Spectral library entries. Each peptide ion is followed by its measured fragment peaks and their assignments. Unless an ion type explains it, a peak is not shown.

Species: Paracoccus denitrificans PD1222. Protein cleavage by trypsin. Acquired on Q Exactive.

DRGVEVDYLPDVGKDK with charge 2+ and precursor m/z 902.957
129.103 / 47 "y1-H2O", 186.124 / 18 "int. GK", 213.087 / 20 "int. PD",
262.140 / 18 "y2", 390.237 / 15 "y3", 447.255 / 51 "y4",
528.321 / 12 "y5-H2O", 546.326 / 98 "y5", 557.273 / 15 "b5",
656.345 / 13 "b6", 758.406 / 76 "y7", 771.360 / 68 "b7",
772.376 / 13 "b14++", 829.899 / 35 "b15++", 845.442 / 20 "y15++",
894.449 / 14 "p-NH3++", 934.423 / 19 "b8", 1034.547 / 22 "y9",
1047.516 / 71 "b9", 1259.585 / 100 "b11", 1358.659 / 19 "b12"
Probability: 99%

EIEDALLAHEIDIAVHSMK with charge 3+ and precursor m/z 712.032
147.113 / 9 "y1", 157.134 / 9 "int. AL-CO", 185.129 / 9 "int. AL",
201.123 / 9 "int. ID-CO", 209.104 / 10 "int. AH", 215.139 / 100 "a2",
225.101 / 4 "int. HS", 225.123 / 30 "b2-H2O", 227.066 / 10 "int. ED-H2O",
229.118 / 7 "int. ID", 243.135 / 22 "b2", 245.078 / 17 "int. ED",
267.110 / 6 "int. HE", 300.155 / 12 "int. DAL", 316.114 / 15 "int. EDA",
322.187 / 4 "int. LAH", 354.167 / 11 "b3-H2O", 365.185 / 21 "y3",
413.239 / 4 "int. DALL", 429.198 / 10 "int. IEDA", 451.233 / 7 "int. LAHE",
469.195 / 28 "b4-H2O", 484.237 / 4 "y4-H2O", 502.245 / 25 "y4",
540.232 / 20 "b5-H2O", 601.313 / 12 "y5", 640.329 / 25 "y11++",
672.353 / 21 "y6", 675.849 / 17 "y12++", 732.388 / 14 "y13++",
785.436 / 14 "y7", 788.937 / 12 "y14++", 824.452 / 4 "y15++",
881.964 / 15 "y16++", 882.465 / 18 "y8-H2O", 900.466 / 21 "y8",
937.479 / 9 "y17-H2O++", 937.980 / 13 "y17-NH3++", 946.487 / 24 "y17++",
1013.545 / 18 "y9", 1142.590 / 18 "y10", 1279.646 / 13 "y11",
1350.676 / 9 "y12"
Probability: 99%

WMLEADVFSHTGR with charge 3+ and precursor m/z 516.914
110.072 / 34 "immonium H", 120.081 / 100 "immonium F", 159.092 / 70 "immonium W",
175.120 / 46 "y1", 187.072 / 6 "int. AD", 215.139 / 24 "int. LE-CO",
217.136 / 39 "int. ML-CO", 232.141 / 11 "y2", 243.135 / 28 "int. LE",
245.132 / 15 "int. ML", 290.133 / 20 "a2", 333.189 / 9 "y3",
402.211 / 6 "y7++", 470.247 / 6 "y4", 495.243 / 9 "y9++",
557.282 / 38 "y5", 704.349 / 46 "y6", 803.419 / 7 "y7",
918.450 / 20 "y8", 989.482 / 22 "y9", 1118.528 / 8 "y10"
Probability: 99%

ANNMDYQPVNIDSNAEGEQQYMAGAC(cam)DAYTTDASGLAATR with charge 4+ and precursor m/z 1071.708
300.129 / 15 "b3", 311.171 / 3 "int. PVN", 347.102 / 20 "int. AC(cam)D",
347.204 / 32 "y3", 404.124 / 6 "int. GAC(cam)D", 418.243 / 43 "y4",
424.256 / 7 "int. PVNI", 431.171 / 5 "b4", 475.161 / 17 "int. NNMD",
528.186 / 5 "b5-H2O", 529.174 / 4 "b5-NH3", 531.324 / 8 "y5",
539.280 / 5 "int. PVNID", 546.198 / 24 "b5", 588.348 / 63 "y6",
675.380 / 58 "y7", 692.239 / 16 "b6-NH3", 709.260 / 26 "b6",
746.415 / 54 "y8", 820.295 / 44 "b7-NH3", 837.322 / 49 "b7",
861.445 / 56 "y9", 962.494 / 75 "y10", 1033.439 / 16 "b9",
1063.539 / 100 "y11", 1147.494 / 6 "b10", 1226.599 / 44 "y12",
1260.568 / 14 "b11", 1297.633 / 7 "y13", 1412.682 / 6 "y14",
1572.693 / 12 "y15", 1700.752 / 5 "y17", 1771.778 / 6 "y18"
Probability: 99%

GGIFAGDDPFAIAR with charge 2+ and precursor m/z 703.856
101.072 / 8 "int. AG-CO", 120.081 / 88 "immonium F", 129.067 / 4 "int. AG",
143.118 / 9 "int. GI-CO", 158.092 / 3 "y1-NH3", 171.113 / 5 "int. GI",
175.119 / 25 "y1", 191.118 / 17 "int. FA-CO", 200.139 / 18 "a3",
219.114 / 17 "int. FA", 228.135 / 60 "b3", 244.093 / 4 "int. AGD",
246.156 / 20 "y2", 276.135 / 4 "int. FAG", 347.209 / 11 "a4",
359.241 / 4 "y3", 375.202 / 4 "b4", 418.245 / 19 "a5",
446.242 / 3 "b5", 590.301 / 8 "y11++", 674.399 / 100 "y6",
789.431 / 22 "y7", 904.446 / 8 "y8", 961.475 / 70 "y9",
1032.511 / 58 "y10", 1179.576 / 21 "y11"
Probability: 99%